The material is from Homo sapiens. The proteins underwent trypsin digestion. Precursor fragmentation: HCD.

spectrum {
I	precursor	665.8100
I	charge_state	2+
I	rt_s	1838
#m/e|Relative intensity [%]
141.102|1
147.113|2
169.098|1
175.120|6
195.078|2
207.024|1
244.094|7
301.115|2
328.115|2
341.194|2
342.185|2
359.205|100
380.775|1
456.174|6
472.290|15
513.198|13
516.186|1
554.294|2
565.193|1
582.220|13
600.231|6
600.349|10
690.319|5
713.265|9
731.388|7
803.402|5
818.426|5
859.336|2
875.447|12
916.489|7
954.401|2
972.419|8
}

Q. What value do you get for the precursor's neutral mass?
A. 1329.605 Da, obtained as 2 × (m/z − 1.00728).

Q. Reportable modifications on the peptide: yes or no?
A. Yes, specifically cyclisation to pyroglutamate on the N-terminus.

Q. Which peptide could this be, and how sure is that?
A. (-17.03)-QTDQGSMQIPSR
Chance of being right: 0.99

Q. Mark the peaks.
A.
ion	m/z
y_3	359.21
y_4	472.29
b_5	513.20
b_6-18	582.22
y_8	875.45
y_5	600.35
b_7-18	713.27
b_9	972.42
y_6	731.39
internal DQ	244.09
b_4	456.17
y_1	175.12
b_6	600.23
y_7	818.43
b_2-18	195.08
y_3-18	341.19
b_9-18	954.40
b_3	328.12
b_8	859.34
y_3-17	342.19
internal DQG	301.12

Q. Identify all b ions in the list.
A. b3, b4, b5, b6, b8 and b9.

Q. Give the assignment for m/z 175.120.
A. The signal at m/z 175.120 corresponds to y_1, namely the last residue (R), charge 1+.